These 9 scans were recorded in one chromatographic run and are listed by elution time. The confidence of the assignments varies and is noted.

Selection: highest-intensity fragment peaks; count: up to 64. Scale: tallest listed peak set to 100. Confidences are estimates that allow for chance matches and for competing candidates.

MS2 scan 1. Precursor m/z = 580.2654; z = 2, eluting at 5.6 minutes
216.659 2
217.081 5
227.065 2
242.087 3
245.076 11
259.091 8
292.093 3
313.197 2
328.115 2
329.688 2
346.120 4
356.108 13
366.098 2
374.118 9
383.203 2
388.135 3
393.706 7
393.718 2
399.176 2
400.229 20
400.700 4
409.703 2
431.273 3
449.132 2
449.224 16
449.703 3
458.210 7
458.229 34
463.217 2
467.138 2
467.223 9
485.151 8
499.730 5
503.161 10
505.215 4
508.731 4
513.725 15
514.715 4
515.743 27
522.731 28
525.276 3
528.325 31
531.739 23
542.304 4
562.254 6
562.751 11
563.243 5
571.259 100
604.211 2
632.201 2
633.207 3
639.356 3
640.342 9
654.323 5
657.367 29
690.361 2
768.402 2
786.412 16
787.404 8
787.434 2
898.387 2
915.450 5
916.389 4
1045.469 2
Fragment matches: p-H2O++ 571.259 | y8++ 458.229 | y6 657.367 | y9++ 515.743 | y8-H2O++ 449.224 | y7 786.412 | b3-H2O 356.108 | b2 245.076 | b4 503.161 | b3 374.118 | y6-NH3 640.342 | b4-H2O 485.151 | int(EE) 259.091 | y7++ 393.706 | y8 915.450 | a2 217.081 | a3 346.120 | b2-H2O 227.065 | y7-H2O 768.402
Peptide call: EDEEPWLGGK (90%)
Matched intensity: 55%
Bond coverage: 4 of 9
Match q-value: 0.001
Species: Brassica oleracea
Neutral mass: 1158.516 Da

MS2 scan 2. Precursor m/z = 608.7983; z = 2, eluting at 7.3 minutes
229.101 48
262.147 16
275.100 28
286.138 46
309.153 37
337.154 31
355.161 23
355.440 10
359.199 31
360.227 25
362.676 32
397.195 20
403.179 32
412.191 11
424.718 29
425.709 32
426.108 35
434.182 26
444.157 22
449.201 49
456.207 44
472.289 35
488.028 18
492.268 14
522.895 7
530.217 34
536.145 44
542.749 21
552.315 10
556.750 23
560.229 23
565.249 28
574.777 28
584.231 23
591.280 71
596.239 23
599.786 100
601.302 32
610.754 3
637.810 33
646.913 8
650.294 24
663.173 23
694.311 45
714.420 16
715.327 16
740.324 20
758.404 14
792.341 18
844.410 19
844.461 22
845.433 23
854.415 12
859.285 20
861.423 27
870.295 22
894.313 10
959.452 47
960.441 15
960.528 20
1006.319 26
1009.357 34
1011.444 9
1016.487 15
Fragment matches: p-H2O++ 599.786 | y9 959.452 | y4 472.289 | y3 359.199 | b3-H2O 355.161 | y8 844.410 | y2 262.147
Peptide call: EKDSNGNLPSR (65%)
Neutral mass: 1215.582 Da

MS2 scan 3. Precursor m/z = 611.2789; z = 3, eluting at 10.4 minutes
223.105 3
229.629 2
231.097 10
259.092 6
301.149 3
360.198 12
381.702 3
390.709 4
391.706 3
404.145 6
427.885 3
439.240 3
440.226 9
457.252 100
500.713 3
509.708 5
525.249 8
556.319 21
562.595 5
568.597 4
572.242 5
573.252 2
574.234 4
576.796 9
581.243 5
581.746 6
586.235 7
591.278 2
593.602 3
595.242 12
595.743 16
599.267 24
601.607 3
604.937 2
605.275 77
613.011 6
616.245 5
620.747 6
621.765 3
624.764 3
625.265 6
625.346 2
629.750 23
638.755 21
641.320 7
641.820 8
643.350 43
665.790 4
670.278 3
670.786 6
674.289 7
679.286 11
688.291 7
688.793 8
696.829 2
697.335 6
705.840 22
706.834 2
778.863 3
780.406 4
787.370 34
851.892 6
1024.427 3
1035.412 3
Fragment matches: y4 457.252 | p-H2O+++ 605.275 | y6 643.350 | y13++ 787.370 | b10-H2O++ 629.750 | y12++ 705.840 | y5 556.319 | b10++ 638.755 | b9++ M+1 595.743 | b9++ 595.242 | y3 360.198 | b11-H2O++ 679.286 | a2 231.097 | y4-NH3 440.226 | y10++ 576.796 | y13+++ 525.249 | y11++ M+1 641.820 | b11++ M+1 688.793 | y11++ 641.320 | b11++ 688.291 | b9-H2O++ 586.235 | b2 259.092 | b3-H2O 404.145 | y14++ 851.892 | y7++ 390.709 | y7 780.406 | y13-NH3++ 778.863 | y7-H2O++ 381.702 | y4-H2O 439.240 | y12-H2O++ 696.829 | y6-H2O 625.346
Peptide call: EEYEERSEHSVPGQR (99%)
Matched intensity: 77%
Bond coverage: 10 of 14
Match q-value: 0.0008
Species: Cicer arietinum
Neutral mass: 1830.815 Da

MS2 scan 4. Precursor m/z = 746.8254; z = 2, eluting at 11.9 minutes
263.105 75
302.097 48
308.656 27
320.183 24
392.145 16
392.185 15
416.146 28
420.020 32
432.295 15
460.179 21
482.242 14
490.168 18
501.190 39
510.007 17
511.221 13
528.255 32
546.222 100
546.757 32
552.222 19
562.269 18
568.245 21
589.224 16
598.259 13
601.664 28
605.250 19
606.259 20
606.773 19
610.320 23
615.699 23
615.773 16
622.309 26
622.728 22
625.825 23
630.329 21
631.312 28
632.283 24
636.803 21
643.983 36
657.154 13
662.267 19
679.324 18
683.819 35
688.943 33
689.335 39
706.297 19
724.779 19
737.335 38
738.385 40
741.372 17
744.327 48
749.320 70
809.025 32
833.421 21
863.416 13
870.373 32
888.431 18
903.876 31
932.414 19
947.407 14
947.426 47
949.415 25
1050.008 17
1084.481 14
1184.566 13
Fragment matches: y5 546.222 | y2 263.105 | b7 749.320 | y7 744.327 | b9 947.426 | b12-H2O++ 606.773 | y3 392.145 | b12++ 615.773 | b11-NH3 1084.481
Peptide call: HSDPNPTPTPGEPM[Oxidation] (65%)
Neutral mass: 1491.636 Da

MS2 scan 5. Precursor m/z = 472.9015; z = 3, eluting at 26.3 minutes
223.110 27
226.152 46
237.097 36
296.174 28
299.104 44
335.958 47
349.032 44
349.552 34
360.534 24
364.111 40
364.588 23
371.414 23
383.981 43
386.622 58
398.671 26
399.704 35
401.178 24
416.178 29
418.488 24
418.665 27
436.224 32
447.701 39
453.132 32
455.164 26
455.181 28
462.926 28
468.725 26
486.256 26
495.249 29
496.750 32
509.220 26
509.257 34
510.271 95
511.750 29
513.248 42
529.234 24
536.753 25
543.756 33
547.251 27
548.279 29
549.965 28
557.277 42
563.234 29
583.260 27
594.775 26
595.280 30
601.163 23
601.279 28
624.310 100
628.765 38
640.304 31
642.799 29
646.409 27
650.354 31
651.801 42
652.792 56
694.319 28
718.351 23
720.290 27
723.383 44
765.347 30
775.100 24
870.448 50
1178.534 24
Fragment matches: y5 624.310 | y4 510.271 | y7 870.448 | y6 723.383 | b6 694.319 | b5 547.251 | b4-NH3 401.178
Peptide call: FGVNEFVNPKEH (90%)
Matched intensity: 17%
Bond coverage: 4 of 11
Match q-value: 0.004
Neutral mass: 1415.683 Da

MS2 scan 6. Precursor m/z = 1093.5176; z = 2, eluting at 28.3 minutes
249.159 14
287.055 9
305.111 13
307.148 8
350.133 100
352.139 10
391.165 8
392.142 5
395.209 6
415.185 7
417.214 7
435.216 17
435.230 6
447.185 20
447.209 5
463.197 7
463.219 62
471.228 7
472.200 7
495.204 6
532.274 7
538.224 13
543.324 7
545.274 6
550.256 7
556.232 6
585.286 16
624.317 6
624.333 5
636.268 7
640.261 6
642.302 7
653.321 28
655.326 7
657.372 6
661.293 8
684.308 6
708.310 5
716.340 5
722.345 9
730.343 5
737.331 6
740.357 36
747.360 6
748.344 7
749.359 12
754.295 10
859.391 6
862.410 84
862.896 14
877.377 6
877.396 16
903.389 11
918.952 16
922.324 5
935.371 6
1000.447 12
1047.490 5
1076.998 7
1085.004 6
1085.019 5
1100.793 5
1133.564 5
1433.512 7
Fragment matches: b3 350.133 | y16++ 862.410 | b4 463.219 | y6 740.357 | y5 653.321 | int(PTSEGI) 585.286 | b8 877.396 | y17++ 918.952 | y6-H2O 722.345 | b7 748.344 | int(PTSEG) 472.200 | y12++ 655.326 | int(PTSE) 415.185 | p-NH3++ 1085.004 | b8-H2O 859.391 | b7-H2O 730.343 | b10 1047.490
Peptide call: GEYIPTSEGIGENVSNYTQK (90%)
Matched intensity: 53%
Bond coverage: 7 of 19
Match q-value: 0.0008
Species: Cicer arietinum
Neutral mass: 2185.021 Da

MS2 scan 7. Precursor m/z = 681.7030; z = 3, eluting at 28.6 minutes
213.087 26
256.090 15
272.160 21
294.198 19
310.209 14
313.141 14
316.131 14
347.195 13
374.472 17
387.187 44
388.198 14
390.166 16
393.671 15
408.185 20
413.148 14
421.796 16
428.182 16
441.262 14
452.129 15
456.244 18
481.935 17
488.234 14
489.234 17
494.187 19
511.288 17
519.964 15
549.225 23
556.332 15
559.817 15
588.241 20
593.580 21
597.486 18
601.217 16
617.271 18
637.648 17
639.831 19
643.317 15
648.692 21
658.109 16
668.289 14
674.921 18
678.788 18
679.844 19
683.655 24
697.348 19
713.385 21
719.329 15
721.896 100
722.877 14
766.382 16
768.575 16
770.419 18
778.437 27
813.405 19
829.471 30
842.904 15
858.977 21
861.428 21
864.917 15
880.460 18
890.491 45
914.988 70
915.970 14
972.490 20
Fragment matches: y13++ 721.896 | y17++ 914.988 | y8 890.491 | b4 387.187 | y14++ 778.437 | y13-NH3++ 713.385 | b3 272.160 | b8 813.405 | int(DLQV) 456.244 | b5 488.234
Peptide call: TIGDTIPDLQVDTTQGKIK (90%)
Matched intensity: 29%
Bond coverage: 7 of 18
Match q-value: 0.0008
Neutral mass: 2042.087 Da

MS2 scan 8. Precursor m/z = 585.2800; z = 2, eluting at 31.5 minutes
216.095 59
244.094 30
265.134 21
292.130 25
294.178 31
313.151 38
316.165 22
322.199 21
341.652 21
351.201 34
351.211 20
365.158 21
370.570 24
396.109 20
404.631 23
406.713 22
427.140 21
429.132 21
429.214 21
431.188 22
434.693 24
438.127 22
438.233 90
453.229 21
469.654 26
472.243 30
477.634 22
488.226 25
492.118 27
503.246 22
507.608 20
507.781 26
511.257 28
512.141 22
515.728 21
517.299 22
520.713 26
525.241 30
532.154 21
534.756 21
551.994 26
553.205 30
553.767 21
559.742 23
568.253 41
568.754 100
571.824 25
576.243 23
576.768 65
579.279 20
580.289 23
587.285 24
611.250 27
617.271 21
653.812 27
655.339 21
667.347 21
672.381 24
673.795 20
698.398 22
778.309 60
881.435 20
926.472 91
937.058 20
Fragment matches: y9 926.472 | y4 438.233 | p-NH3++ 576.768 | a2 216.095 | y3 351.201 | y2 294.178 | b2 244.094 | int(FSG) 292.130 | y7++ 406.713 | y6 698.398
Peptide call: NEGGNIFSGFK (99%)
Matched intensity: 25%
Bond coverage: 6 of 10
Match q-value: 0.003
Neutral mass: 1168.545 Da

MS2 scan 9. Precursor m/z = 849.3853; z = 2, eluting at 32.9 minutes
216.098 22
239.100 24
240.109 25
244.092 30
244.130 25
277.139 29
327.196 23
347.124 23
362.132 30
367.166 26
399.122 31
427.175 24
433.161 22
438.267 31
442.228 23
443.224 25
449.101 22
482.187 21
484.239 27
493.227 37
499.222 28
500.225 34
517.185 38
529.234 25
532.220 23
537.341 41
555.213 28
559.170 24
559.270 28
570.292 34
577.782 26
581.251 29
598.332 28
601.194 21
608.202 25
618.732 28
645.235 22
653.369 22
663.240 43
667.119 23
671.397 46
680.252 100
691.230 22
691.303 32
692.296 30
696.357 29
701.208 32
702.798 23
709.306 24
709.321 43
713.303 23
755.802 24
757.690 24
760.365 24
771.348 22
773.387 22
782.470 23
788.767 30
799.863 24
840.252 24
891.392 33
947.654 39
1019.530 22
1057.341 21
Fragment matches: b6 680.252 | y6 709.321 | y6-H2O 691.303 | y6-NH3 692.296 | y5 581.251 | y3 367.166 | y2 239.100 | y4 482.187
Peptide call: TDEYGNPIVQVDQYG (90%)
Matched intensity: 17%
Bond coverage: 6 of 14
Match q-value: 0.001
Species: Cicer arietinum
Neutral mass: 1696.756 Da

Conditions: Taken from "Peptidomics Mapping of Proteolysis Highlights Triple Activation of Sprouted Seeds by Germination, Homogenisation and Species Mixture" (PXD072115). The study examines how germination, homogenisation of sprouts and co-incubation of homogenates from different species enhance proteolysis of seed proteins. Peptides released from chickpea, lentil, mung bean and broccoli were profiled in soaked seeds, sprouted seeds, and homogenised sprouts incubated alone or mixed with other species. Instrument: timsTOF Pro.